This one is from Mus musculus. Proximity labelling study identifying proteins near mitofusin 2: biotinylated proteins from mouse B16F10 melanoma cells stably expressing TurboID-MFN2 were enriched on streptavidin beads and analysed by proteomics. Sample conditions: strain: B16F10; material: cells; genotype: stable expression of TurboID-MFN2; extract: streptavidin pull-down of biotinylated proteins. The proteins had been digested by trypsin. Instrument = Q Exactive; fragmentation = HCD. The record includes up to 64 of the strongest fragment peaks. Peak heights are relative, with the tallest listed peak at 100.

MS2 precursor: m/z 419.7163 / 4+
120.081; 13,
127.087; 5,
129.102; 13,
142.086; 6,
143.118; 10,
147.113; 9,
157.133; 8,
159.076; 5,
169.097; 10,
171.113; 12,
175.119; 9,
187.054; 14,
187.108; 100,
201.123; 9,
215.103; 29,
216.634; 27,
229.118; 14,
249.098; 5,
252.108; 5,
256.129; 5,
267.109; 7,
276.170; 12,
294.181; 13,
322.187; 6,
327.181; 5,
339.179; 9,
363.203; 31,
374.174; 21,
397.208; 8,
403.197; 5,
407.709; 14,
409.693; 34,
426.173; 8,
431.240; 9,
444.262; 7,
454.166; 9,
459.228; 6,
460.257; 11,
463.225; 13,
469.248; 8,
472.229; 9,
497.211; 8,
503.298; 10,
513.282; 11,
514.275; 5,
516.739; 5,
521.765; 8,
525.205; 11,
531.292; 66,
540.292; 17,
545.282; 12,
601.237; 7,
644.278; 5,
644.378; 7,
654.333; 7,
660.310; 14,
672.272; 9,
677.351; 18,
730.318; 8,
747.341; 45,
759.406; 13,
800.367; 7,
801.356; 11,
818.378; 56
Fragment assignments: [(120.081, "F immonium"), (129.102, "y1-H2O+"), (143.118, "int. VA-CO"), (147.113, "y1+"), (159.076, "int. AS"), (169.097, "int. PA"), (171.113, "int. VA"), (187.108, "int. DV-CO"), (201.123, "int. LD-CO"), (215.103, "int. DV"), (229.118, "int. LD"), (252.108, "int. NH"), (256.129, "int. SPA"), (276.170, "b2+"), (294.181, "y2+"), (363.203, "b3+"), (374.174, "y6++"), (397.208, "int. PALD"), (403.197, "int. FSPA"), (409.693, "y7++"), (431.240, "y3+"), (454.166, "int. SDNH"), (459.228, "y8++"), (460.257, "b4+"), (503.298, "a5+"), (513.282, "b5-H2O+"), (516.739, "y9++"), (531.292, "b5+"), (545.282, "y4+"), (644.378, "b6+"), (660.310, "y5+"), (730.318, "y6-NH3+"), (747.341, "y6+"), (759.406, "b7+"), (800.367, "y7-H2O+"), (801.356, "y7-NH3+"), (818.378, "y7+")]
Best candidate: KFSPALDVASDNHFK
Estimated probability: 99%
Calculated mass: 1674.8366 Da
Precursor error: -0.3 ppm
Intensity explained: 72%
Cleavages seen: 13 of 14
Protein match: Elongin-A (Eloa, Q8CB77)
Position in protein: 307-321
Taxon: Mus musculus
Stretches of unproven order: K1-F2